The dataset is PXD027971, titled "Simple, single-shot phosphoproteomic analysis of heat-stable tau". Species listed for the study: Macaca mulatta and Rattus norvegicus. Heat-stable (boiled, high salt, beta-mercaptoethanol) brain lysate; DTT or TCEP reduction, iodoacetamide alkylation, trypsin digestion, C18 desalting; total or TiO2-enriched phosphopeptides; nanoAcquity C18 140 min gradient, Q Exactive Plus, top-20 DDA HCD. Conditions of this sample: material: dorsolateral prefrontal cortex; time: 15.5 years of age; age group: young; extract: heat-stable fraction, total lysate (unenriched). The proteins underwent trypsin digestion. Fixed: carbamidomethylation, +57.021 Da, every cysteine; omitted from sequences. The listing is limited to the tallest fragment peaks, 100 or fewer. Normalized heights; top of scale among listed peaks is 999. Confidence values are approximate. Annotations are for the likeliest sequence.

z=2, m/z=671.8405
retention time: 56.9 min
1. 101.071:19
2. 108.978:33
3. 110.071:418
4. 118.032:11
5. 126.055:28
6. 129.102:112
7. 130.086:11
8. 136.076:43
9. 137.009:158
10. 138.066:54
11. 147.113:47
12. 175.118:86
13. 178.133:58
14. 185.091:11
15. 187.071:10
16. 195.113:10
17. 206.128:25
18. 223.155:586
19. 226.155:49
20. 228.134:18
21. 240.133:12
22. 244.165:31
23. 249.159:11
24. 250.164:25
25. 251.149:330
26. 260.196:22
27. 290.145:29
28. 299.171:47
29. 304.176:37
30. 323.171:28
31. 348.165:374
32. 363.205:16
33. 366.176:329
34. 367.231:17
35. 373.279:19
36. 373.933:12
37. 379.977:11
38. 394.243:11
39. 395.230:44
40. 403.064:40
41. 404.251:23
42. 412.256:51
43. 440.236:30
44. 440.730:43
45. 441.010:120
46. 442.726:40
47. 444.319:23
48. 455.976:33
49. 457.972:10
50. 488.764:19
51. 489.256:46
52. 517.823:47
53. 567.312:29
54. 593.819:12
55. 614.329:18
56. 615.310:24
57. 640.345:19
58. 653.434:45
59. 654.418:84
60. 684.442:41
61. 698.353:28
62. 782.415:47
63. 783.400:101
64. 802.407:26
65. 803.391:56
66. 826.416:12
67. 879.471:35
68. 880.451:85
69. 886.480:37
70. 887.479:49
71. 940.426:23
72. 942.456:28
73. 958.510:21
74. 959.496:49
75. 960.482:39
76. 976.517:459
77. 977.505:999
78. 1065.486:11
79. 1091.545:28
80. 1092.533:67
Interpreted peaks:
- y1 +R, 175.12
- y2 +D, 290.15
- y5 +PVQ(+0.98), 615.31
- y7 +PA, 783.40
- y8 +P, 880.45
- y8++, 440.73
- y9 +P, 977.51
- y9++, 489.26
- y10 +D, 1092.53
- b2 +HI, 251.15
- b3 +D, 366.18
- y9-H2O, 959.50
- y9-NH3, 960.48
- b3-H2O, 348.17
- a2, 223.16
- internal-PP, 195.11
- internal-PPPA, 363.21
- immonium H, 110.07
Sequences that fit:
1. HIDPPPAPVQ(+0.98)DR (fairly confident)
Share of listed intensity explained: 59% | Backbone bonds with an ion: 7 of 11 | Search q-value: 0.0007 | Precursor neutral mass: 1341.666 Da | Order not shown by the fragments: H1-I2, P6-A7, P8-Q10